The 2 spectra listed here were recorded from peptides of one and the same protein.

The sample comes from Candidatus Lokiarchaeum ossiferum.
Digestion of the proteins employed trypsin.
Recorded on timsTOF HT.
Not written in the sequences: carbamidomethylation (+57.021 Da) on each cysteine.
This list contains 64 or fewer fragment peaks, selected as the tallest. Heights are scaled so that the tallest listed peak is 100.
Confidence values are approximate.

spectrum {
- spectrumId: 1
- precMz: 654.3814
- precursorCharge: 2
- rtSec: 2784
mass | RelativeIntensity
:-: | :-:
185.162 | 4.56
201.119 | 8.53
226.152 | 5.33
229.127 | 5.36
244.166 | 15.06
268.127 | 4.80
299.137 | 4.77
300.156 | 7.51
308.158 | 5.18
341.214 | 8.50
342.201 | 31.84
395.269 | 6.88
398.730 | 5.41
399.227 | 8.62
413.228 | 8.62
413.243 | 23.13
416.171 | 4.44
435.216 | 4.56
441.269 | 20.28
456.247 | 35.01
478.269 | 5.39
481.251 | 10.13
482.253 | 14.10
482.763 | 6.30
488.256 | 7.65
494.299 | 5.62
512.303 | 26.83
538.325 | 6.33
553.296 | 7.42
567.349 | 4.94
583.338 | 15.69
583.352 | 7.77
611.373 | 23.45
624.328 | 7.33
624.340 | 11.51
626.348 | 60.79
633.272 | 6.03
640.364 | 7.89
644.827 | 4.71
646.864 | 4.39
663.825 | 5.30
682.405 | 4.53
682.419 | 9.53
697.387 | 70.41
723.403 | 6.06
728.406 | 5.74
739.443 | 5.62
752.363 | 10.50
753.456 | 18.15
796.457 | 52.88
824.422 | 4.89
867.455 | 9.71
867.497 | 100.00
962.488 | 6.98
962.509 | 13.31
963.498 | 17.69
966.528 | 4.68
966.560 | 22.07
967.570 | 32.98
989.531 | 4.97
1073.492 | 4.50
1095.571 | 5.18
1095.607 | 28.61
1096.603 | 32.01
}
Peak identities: a2 185.162, y2-H2O 226.152, y2 244.166, int(EVA) 300.156, b3 342.201, y8++ 398.730, b4 441.269, y4 456.247, b5-H2O 494.299, b5 512.303, b6 611.373, y6 626.348, b7 682.419, y7 697.387, b8 739.443, y8 796.457, y9 867.497, y10 966.560, y11 1095.607, y11 13C 1096.603
Putative peptide: VLEVAVAGLPDPK (0.99)

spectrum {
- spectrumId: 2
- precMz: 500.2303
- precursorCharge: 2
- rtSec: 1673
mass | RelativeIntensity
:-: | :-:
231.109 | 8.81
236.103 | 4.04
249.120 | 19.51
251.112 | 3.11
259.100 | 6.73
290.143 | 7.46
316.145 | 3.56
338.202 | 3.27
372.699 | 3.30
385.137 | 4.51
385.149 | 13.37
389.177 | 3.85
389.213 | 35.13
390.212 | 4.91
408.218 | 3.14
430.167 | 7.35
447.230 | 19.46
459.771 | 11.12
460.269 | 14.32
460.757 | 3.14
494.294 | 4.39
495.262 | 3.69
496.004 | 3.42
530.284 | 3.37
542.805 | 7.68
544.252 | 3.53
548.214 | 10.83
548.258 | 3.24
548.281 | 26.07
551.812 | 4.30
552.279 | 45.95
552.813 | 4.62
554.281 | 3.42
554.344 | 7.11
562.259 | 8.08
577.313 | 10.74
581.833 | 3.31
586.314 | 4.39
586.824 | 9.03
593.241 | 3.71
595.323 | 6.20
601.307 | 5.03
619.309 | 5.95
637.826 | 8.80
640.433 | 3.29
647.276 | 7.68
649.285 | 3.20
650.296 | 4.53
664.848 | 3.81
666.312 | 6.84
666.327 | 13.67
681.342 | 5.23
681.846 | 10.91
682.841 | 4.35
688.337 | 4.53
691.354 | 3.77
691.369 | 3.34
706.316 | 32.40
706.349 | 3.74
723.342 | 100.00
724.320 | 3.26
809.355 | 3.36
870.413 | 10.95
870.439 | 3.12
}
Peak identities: a2 249.120, y2 290.143, y3 389.213, b4-H2O 430.167, y4 552.279, b5-H2O 593.241, y5-NH3 649.285, y5 666.327, y6-NH3 706.316, y6 723.342, y7 870.413
Putative peptide: EFGNYVDR (0.99)

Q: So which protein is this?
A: Acetyl-coenzyme A synthetase (NEF87_003461, A0ABY6HX68).

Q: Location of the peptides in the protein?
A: EFGNYVDR (62-69), VLEVAVAGLPDPK (513-525).

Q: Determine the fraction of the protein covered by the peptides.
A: 4% of the sequence (21 out of 596 residues).